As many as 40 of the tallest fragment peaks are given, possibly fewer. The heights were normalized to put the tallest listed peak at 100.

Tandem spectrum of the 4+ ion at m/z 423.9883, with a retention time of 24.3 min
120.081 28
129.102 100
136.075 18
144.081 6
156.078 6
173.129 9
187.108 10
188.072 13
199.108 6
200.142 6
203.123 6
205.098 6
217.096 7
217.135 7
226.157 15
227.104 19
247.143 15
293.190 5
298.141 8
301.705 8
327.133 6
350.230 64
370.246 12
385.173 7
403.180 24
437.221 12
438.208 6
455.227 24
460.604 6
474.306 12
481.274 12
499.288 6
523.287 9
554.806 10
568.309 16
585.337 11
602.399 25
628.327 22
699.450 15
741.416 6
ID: KYYLQGAKIPKPEAS (high, 90%)
Calculated monoisotopic mass: 1691.9247 Da
Intensity explained: 29%
Protein: Inter-alpha-trypsin inhibitor heavy chain H4 (ITIH4, Q14624)
Organism: Homo sapiens
Observed mass: 1691.924 Da
Order not shown by the fragments: K1-Y3, G6-K8, P10-K11, P12-S15
Annotated peaks: 136.075 is imm Y, 298.141 is PEA internal, 370.246 is GAKI internal, 385.173 is y(4)-H2O, 403.180 is y(4), 437.221 is b(3)-H2O, 455.227 is b(3), 499.288 is y(10)++, 523.287 is PKPEA internal, 554.806 is y(11)-NH3++, 568.309 is b(4), 628.327 is y(6), 741.416 is y(7)

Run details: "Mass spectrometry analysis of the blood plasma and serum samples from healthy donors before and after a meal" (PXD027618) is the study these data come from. Sample species: Homo sapiens. Sample details: material: blood serum; clinical group: healthy; extract: endogenous peptides (below 10 kDa ultrafiltrate, C18 desalted). Enzyme field: none; sample not digested. Instrument for these spectra: Q Exactive HF.